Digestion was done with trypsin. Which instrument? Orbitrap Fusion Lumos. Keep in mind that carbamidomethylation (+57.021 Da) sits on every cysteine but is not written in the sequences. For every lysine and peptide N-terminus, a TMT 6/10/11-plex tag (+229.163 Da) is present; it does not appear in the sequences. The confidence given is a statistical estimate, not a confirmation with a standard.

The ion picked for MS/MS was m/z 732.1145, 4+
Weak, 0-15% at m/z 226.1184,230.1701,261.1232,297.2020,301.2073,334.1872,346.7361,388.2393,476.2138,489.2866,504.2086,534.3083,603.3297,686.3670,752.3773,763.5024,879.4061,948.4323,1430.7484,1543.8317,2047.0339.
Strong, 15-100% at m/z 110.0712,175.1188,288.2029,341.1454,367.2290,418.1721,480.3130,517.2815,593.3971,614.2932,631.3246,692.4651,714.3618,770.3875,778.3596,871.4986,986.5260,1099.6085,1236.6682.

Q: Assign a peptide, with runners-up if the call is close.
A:
1. ASENM(+15.99)TPQDYIGHHLN(+0.98)NLQLDLR (0.98)

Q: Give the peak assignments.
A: b4 631.3246, y2 288.2029, b3 517.2815, b5 778.3596, y10 1236.6682, immonium H 110.0712, y7 871.4986, b4-NH3 614.2932, int. PQD 341.1454, y9 1099.6085, y8 986.5260, b5-CH4SO 714.3618, y1 175.1188, cleaved tag 230.1701, b2 388.2393, b1 301.2073, int. PQDY 504.2086, b6 879.4061, a4 603.3297, y17 2047.0339, a3 489.2866, int. PQ 226.1184, y12 1430.7484, y13 1543.8317

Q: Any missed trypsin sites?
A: There are none.

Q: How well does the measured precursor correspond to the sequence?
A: 0.0 ppm, based on a calculated m/z of 732.1145.

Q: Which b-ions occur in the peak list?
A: b1, b2, b3, b4, b5 and b6.